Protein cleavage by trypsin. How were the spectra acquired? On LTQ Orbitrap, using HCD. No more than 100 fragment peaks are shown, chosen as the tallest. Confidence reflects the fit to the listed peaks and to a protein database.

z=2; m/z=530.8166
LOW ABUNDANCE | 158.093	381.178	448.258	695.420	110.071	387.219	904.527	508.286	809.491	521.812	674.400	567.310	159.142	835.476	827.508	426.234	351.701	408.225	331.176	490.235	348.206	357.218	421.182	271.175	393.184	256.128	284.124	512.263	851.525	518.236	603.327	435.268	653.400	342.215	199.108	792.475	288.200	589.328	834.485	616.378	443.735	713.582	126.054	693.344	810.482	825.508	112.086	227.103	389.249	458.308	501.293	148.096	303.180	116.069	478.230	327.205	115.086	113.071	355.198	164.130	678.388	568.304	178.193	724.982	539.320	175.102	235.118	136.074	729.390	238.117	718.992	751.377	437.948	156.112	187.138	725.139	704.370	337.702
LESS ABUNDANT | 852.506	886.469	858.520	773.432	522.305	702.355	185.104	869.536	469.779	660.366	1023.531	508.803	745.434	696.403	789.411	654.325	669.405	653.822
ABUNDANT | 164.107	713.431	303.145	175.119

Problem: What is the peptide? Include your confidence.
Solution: (me2)-YRPGTVALR
Chance of being right: 0.90

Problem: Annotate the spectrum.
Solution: 175.119: y1, 288.200: y2, 458.308: y4, 616.378: y6, 713.431: y7, 357.218: y7^2, 869.536: y8, 435.268: y8^2, 348.206: b2, 603.327: b5, 351.701: b6^2, 773.432: b7, 387.219: b7^2, 158.093: y1-17, 271.175: y2-17, 342.215: y3-17, 695.420: y7-18, 696.403: y7-17, 851.525: y8-18, 852.506: y8-17, 331.176: b2-17, 164.107: a1, 745.434: a7, 521.812: prec-18^2, 522.305: prec-17^2, 238.117: int PGT-18, 256.128: int PGT, 355.198: int PGTV, 426.234: int PGTVA, 539.320: int PGTVAL, 112.086: immonium R-17, 136.074: immonium Y

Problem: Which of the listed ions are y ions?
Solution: y1, y2, y4, y6, y7 and y8.

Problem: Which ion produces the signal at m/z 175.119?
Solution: Assignment for m/z 175.119: y1, i.e. the last residue (R), charge 1+.

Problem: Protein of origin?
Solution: Histone H3.3 (H3-3a, P84244), residues 42 to 50 (shared; other genes: 8).

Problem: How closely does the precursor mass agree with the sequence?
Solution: Against the calculated m/z of 530.8167, the error is -0.3 ppm.